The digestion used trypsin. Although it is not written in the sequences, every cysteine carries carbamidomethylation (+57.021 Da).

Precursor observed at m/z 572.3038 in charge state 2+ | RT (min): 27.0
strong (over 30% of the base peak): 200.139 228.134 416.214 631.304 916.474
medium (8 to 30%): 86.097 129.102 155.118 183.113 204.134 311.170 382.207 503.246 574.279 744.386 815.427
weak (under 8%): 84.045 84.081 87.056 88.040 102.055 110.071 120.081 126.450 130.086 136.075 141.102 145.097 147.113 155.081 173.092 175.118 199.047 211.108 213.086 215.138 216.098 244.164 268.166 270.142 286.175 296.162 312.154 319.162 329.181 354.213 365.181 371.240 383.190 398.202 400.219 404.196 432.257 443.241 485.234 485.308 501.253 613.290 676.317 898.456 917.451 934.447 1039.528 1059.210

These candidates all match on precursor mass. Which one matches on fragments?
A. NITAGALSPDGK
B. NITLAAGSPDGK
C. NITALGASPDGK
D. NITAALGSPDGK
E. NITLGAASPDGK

Candidate C: NITALGASPDGK. Matched b and y ion counts: 11 for A, 10 for B, 13 for C, 11 for D and 10 for E.

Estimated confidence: 0.99
Peak identities: [(147.113, "y(1) +K"), (204.134, "y(2) +G"), (319.162, "y(3) +D"), (416.214, "y(4) +P"), (503.246, "y(5) +S"), (574.279, "y(6) +A"), (631.304, "y(7) +G"), (744.386, "y(8) +L"), (815.427, "y(9) +A"), (916.474, "y(10) +T"), (228.134, "b(2) +NI"), (329.181, "b(3) +T"), (400.219, "b(4) +A"), (129.102, "y(1)-H2O"), (130.086, "y(1)-NH3"), (398.202, "y(4)-H2O"), (485.234, "y(5)-H2O"), (613.290, "y(7)-H2O"), (898.456, "y(10)-H2O"), (211.108, "b(2)-NH3"), (311.170, "b(3)-H2O"), (312.154, "b(3)-NH3"), (382.207, "b(4)-H2O"), (383.190, "b(4)-NH3"), (87.056, "a(1)"), (200.139, "a(2)"), (145.097, "internal-TA-CO"), (155.081, "internal-TA-H2O"), (173.092, "internal-TA"), (213.086, "internal-PD"), (215.138, "internal-IT"), (216.098, "internal-GAS"), (268.166, "internal-ITA-H2O"), (286.175, "internal-ITA"), (84.081, "imm(K-NH3)"), (86.097, "imm(L/I)"), (88.040, "imm(D)")]